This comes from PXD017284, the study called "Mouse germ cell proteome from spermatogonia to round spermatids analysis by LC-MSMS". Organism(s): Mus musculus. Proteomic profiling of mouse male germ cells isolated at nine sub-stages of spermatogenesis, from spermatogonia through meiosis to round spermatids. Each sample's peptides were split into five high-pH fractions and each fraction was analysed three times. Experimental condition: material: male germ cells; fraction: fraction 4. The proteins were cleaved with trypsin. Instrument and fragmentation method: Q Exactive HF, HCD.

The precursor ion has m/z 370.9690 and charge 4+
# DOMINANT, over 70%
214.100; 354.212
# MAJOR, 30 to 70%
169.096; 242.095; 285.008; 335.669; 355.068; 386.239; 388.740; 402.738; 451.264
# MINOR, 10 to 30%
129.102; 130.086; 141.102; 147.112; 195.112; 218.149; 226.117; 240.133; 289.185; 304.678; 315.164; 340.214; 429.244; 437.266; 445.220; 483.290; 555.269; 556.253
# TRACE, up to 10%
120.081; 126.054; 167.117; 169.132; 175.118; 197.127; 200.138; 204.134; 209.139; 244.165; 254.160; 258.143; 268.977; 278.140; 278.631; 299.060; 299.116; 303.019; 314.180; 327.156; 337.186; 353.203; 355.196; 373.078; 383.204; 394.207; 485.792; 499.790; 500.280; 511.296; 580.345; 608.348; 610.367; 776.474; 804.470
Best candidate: RPEKPVPPPPPAAK, firm
Mods: none | Precursor mass error: -6.3 ppm | Bond coverage: 12 of 13 | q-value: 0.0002 | Protein's organism: Mus musculus | Precursor neutral mass: 1479.847 Da
Matched peaks:
mz,ion
354.212,b6^2
402.738,b7^2
386.239,y4
451.264,b8^2
483.290,y5
218.149,y2
129.102,y1-H2O
240.133,int PAA
304.678,b5^2
147.112,y1
289.185,y3
130.086,y1-NH3
355.196,int PEK
608.348,b5
804.470,b7
511.296,b4
200.138,y2-H2O
383.204,b3
254.160,b2
580.345,y6
776.474,a7
337.186,int PPAA
485.792,y10^2
499.790,b9^2